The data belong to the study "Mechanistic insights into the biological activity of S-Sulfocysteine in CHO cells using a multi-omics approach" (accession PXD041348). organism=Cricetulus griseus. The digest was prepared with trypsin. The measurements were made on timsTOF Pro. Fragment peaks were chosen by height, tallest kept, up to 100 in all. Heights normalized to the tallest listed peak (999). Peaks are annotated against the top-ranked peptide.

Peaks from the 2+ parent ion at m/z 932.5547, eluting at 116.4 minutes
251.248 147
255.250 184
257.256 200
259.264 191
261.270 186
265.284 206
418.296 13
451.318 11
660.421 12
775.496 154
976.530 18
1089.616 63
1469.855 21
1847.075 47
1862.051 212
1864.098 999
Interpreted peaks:
b1 418.296
y1 451.318
b3 660.421
y4 775.496
b6 976.530
b7 1089.616
prec 1864.098
Top hit: [TMTpro]-ILEDNSIPQVK[TMTpro]
Assignment confidence: fairly high, 90%
Alternative assignments: -
Mods: a TMTpro tag on the N-terminus and a TMTpro tag on K11; Formula: C71[13C]14H144N16[15N]4O25; Calculated mass: 1863.0963 Da; Mass error: -0.8 ppm; Share of listed intensity explained: 48%; Cleavages seen: 5 of 10; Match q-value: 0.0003; Order not fixed by the main ion series: L2-E3, D4-S6, P8-V10